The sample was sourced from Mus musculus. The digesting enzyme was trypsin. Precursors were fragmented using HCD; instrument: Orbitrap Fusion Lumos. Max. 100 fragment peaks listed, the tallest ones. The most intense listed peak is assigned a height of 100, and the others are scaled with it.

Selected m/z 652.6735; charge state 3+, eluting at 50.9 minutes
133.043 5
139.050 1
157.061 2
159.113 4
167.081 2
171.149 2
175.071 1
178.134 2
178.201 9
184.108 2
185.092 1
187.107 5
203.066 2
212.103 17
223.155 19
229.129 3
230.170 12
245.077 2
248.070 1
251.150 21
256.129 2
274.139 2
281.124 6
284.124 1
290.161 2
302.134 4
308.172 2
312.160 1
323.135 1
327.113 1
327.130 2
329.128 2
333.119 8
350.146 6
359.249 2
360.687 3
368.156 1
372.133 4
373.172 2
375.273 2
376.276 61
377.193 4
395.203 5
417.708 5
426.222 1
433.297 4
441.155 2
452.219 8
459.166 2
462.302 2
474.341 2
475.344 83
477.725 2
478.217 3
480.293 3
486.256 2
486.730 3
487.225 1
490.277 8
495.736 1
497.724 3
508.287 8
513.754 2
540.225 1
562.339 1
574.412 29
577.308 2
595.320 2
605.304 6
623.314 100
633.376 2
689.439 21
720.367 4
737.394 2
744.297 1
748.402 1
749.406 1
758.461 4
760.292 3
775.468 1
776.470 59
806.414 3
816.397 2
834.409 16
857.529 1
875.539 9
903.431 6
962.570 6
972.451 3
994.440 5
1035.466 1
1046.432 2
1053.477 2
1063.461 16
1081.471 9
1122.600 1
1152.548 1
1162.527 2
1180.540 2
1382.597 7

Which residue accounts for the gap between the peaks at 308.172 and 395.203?
Subtraction gives 87.031, which matches the residue mass of serine (S) (87.032).

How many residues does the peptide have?
16 residues.

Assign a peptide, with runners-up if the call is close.
1. HIGSIDPNC[Carbamidomethyl]SVSDVVK[TMT6plex] | 0.99

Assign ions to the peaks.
{"133.04": "imm C(cam)", "159.11": "int(SV-CO)", "175.07": "int(SD-CO)", "184.11": "int(PN-CO)", "187.11": "int(SV)", "203.07": "int(SD)", "212.10": "int(PN)", "223.16": "a2", "230.17": "intact tag", "248.07": "int(C[Carbamidomethyl]S)", "251.15": "b2", "256.13": "int(SVS-H2O)", "274.14": "int(SVS)", "284.12": "int(VSD-H2O)", "290.16": "b3-H2O", "302.13": "int(VSD)", "308.17": "b3", "312.16": "b6^2+", "327.13": "int(DPN)", "359.25": "y1-NH3", "360.69": "b7^2+", "372.13": "int(PNC[Carbamidomethyl])", "373.17": "int(GSID)", "376.28": "y1", "377.19": "b4-H2O", "395.20": "b4", "417.71": "b8^2+", "459.17": "int(PNC[Carbamidomethyl]S)", "475.34": "y2", "480.29": "a5", "490.28": "b5-H2O", "497.72": "b9^2+", "508.29": "b5", "574.41": "y3", "595.32": "a6", "605.30": "b6-H2O", "623.31": "b6", "689.44": "y4", "720.37": "b7", "758.46": "y5-H2O", "776.47": "y5", "806.41": "a8", "816.40": "b8-H2O", "834.41": "b8", "857.53": "y6-H2O", "875.54": "y6", "962.57": "y7", "994.44": "b9", "1053.48": "a10", "1063.46": "b10-H2O", "1081.47": "b10", "1122.60": "y8", "1152.55": "a11", "1162.53": "b11-H2O", "1180.54": "b11", "1382.60": "b13"}

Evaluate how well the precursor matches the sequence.
Theory gives m/z 652.6734; the error is then +0.1 ppm.

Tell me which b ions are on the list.
b2, b3, b4, b5, b6, b7, b8, b9, b10, b11 and b13.

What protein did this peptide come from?
[Pyruvate dehydrogenase (acetyl-transferring)] kinase isozyme 2, mitochondrial (Pdk2, Q9JK42), residues 187 to 202.

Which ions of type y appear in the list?
y1, y2, y3, y4, y5, y6, y7 and y8.